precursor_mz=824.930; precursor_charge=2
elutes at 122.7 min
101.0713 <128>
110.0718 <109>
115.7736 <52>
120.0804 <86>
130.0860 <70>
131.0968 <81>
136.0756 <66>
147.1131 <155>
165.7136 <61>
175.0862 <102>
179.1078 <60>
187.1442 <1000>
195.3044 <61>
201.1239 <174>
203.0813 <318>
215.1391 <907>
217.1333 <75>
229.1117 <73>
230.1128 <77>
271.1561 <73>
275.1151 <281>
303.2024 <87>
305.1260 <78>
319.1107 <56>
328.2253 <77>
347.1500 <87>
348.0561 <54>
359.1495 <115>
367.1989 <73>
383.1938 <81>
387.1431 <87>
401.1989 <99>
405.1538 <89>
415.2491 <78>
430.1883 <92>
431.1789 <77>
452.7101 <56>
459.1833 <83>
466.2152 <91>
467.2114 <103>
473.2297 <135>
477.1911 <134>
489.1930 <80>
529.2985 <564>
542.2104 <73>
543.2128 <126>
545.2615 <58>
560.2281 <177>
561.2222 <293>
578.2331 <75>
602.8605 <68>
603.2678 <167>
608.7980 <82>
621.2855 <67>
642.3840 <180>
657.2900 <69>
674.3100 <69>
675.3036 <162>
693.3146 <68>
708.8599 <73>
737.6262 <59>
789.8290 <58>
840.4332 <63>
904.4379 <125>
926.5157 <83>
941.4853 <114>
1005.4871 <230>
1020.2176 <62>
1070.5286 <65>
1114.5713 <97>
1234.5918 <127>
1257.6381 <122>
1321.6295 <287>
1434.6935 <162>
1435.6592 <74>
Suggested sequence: TILSTQTM[Oxidation]DLPEGVK [0.99]
Modifications: oxidation on M8
Elemental formula: C70H121N17O26S
Calculated mass: 1647.8389 Da
Bonds covered: 9 of 14
Organism: Physcomitrium patens
Precursor neutral mass: 1647.845 Da
Residues whose order the peaks leave open: T1-I2, T5-Q6, M8-D9, P11-E12, G13-V14
Fragment ions:
101.0713,imm(Q)
130.0860,y1-NH3
147.1131,y1
187.1442,a2
201.1239,internal-LS
215.1391,b2
230.1128,internal-TQ
303.2024,y3
328.2253,b3
383.1938,internal-PEGV
415.2491,b4
529.2985,y5
608.7980,y11-H2O²⁺
642.3840,y6
708.8599,y13-H2O²⁺
904.4379,y8
1005.4871,y9
1234.5918,y11
1257.6381,y12-CH4SO
1321.6295,y12
1434.6935,y13

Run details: Species of origin: Physcomitrium patens. The sample: material: protonema; treatment: high light; time: 1 h; mixed genotypes: wild type background (plastid roGFP2 sensor line) and gr1 knockout. enzyme=trypsin. Instrument: Q Exactive, HCD.